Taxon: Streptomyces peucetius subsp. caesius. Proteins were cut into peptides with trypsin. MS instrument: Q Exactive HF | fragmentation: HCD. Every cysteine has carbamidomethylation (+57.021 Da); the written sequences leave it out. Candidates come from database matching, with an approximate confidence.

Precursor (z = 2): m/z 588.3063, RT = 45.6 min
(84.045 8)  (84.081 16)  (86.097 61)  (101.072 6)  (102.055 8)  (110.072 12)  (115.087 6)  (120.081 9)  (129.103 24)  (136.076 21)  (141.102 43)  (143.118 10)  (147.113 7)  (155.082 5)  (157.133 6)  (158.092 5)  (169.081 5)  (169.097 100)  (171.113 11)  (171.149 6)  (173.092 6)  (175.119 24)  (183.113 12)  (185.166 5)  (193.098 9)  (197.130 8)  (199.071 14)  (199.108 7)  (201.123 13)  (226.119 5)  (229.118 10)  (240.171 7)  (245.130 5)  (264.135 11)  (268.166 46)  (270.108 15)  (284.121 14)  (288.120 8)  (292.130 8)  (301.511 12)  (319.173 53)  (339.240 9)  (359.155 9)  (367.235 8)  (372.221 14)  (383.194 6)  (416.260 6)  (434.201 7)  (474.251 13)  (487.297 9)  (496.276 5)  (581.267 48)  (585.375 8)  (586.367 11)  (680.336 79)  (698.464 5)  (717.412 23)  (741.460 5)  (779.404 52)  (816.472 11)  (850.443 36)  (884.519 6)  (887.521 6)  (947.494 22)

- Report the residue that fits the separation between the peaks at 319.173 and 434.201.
  The gap is 115.028, which matches aspartate (D), residue mass 115.027.

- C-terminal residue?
  The residue is arginine (R).

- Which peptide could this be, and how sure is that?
  LDPAVVFDGSR [0.99]

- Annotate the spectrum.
  175.119  y1 +R
319.173  y3 +GS
434.201  y4 +D
581.267  y5 +F
680.336  y6 +V
779.404  y7 +V
850.443  y8 +A
947.494  y9 +P
474.251  y9²⁺
229.118  b2 +LD
496.276  b5 +PAV
158.092  y1-NH3
201.123  a2
141.102  PA-CO internal
143.118  AV-CO internal
169.097  PA internal
171.113  AV internal
268.166  PAV internal
367.235  PAVV internal
383.194  DPAV internal
86.097  immonium L/I
120.081  immonium F

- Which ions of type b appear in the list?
  b2 and b5.

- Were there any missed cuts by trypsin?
  None were missed.

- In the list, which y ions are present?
  y1, y3, y4, y5, y6, y7, y8 and y9.

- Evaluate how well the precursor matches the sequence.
  The m/z should be 588.3064 in theory, so the error is -0.2 ppm.